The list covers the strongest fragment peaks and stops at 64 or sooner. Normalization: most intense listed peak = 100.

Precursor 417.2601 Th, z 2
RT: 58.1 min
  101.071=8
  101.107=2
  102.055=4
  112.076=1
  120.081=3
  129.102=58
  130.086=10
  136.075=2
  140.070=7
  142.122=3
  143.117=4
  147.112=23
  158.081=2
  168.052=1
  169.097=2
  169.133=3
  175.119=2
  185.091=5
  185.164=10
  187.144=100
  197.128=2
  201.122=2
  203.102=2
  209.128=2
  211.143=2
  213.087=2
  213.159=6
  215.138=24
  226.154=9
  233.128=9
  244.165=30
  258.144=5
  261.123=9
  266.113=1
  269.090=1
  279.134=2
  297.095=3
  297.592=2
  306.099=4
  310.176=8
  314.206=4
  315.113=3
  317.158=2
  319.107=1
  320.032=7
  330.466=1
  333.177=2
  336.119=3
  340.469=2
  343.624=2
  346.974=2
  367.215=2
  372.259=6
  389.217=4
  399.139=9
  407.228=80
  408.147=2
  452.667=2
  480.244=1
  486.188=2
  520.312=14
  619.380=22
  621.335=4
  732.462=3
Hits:
  TLVIPYK (99%)
Chemical formula: C41H68N8O10
Precursor mass error: -0.2 ppm
Cleavages seen: 6 of 6
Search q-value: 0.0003
Taxon: Marchantia polymorpha
Precursor neutral mass: 832.506 Da
Fragment ions: 187.144 (a2); 407.228 (y3); 129.102 (y1-H2O); 215.138 (b2); 147.112 (y1); 619.380 (y5); 520.312 (y4); 130.086 (y1-NH3); 185.164 (int(LV-CO)); 261.123 (int(PY)); 233.128 (int(PY-CO)); 310.176 (y2); 213.159 (int(LV)); 389.217 (y3-H2O); 314.206 (b3); 732.462 (y6); 197.128 (b2-H2O); 101.107 (immonium K); 136.075 (immonium Y); 211.143 (int(IP))

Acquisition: Species of origin: Marchantia polymorpha. Proteins were cut into peptides with trypsin. Note that the data were acquired on Q Exactive Plus with HCD fragmentation.